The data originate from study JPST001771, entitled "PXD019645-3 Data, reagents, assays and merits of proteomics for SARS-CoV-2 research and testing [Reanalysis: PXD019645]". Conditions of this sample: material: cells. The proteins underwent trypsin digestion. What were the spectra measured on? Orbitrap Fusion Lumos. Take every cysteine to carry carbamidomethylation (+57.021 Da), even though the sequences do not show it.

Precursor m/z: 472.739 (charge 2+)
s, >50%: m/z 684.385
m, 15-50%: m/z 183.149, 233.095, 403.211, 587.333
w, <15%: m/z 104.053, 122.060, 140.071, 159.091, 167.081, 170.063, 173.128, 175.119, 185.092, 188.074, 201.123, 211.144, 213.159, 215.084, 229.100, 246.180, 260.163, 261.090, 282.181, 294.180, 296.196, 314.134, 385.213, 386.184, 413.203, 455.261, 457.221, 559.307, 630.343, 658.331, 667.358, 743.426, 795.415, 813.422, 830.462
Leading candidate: MEPLAPMR
Certainty: firm, 99%
Mods: none
Calculated monoisotopic mass: 943.4619 Da
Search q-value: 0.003
Residues whose order the peaks leave open: L4-A5, P6-M7
Peak labels: [(175.119, "y(1) +R"), (403.211, "y(3) +PM"), (587.333, "y(5) +LA"), (684.385, "y(6) +P"), (813.422, "y(7) +E"), (261.090, "b(2) +ME"), (386.184, "y(3)-17"), (457.221, "y(4)-17"), (667.358, "y(6)-17"), (795.415, "y(7)-18"), (233.095, "a(2)"), (183.149, "int PL-28"), (211.144, "int PL"), (229.100, "int PM"), (282.181, "int PLA"), (104.053, "Imm-M")]